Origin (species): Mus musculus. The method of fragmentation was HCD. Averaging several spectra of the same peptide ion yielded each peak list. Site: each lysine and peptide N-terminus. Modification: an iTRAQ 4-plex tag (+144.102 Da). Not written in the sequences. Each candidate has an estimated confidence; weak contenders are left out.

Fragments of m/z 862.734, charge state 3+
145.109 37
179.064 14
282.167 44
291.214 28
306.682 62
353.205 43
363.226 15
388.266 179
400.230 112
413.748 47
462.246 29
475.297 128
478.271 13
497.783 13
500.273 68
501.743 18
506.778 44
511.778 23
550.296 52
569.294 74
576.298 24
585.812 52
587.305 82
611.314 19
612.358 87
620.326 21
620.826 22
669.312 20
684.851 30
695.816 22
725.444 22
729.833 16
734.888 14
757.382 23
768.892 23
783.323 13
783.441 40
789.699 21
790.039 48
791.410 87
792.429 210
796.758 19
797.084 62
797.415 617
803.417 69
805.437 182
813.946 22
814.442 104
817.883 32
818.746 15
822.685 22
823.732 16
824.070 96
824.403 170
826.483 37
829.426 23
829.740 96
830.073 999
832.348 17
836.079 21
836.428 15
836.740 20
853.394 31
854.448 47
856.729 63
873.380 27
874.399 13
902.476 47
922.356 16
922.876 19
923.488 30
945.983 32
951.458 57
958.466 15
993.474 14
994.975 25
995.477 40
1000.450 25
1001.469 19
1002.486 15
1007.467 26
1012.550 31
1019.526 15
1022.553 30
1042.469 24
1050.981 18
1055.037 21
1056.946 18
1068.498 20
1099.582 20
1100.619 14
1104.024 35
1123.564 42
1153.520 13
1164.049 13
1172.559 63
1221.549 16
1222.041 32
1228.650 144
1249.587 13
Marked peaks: 291.214 = y1, 388.266 = y2, 475.297 = y3, 612.358 = y4, 306.682 = y4++, 725.444 = y5, 363.226 = y5++, 826.483 = y6, 413.748 = y6++, 478.271 = y7++, 1012.550 = y8, 506.778 = y8++, 1099.582 = y9, 550.296 = y9++, 585.812 = y10++, 669.312 = y11++, 1000.450 = y17++, 282.167 = b1, 353.205 = b2, 500.273 = b3, 587.305 = b4, 1249.587 = b10, 497.783 = y8-H2O++, 620.326 = y11-H3PO4++, 684.851 = y12-H3PO4++, 817.883 = y14-H3PO4++, 853.394 = y15-H3PO4++, 951.458 = y17-H3PO4++, 994.975 = y18-H3PO4++, 1068.498 = y19-H3PO4++, 1104.024 = y20-H3PO4++, 569.294 = b4-H2O, 923.488 = b8-H3PO4, 462.246 = b8-H3PO4++, 1022.553 = b9-H3PO4, 511.778 = b9-H3PO4++, 576.298 = b10-H3PO4++, 1007.467 = b18-H3PO4++, 1050.981 = b19-H3PO4++, 830.073 = precursor-H3PO4+++, 856.729 = precursor-H2O+++, 145.109 = intact tag, 620.826 = y11-H3PO4++ 13C, 995.477 = y18-H3PO4++ 13C
Possible sequences:
  HAFSPVAS[+79.9663]VES[+79.9663]ASGETLHSPK - confident
Modifications: phosphorylation on S8 and phosphorylation on S11
Calculated mass: 2585.1808 Da
Backbone bonds with an ion: 15 of 20
Protein match: Alpha-2-HS-glycoprotein (Ahsg, P29699)
Protein's organism: Mus musculus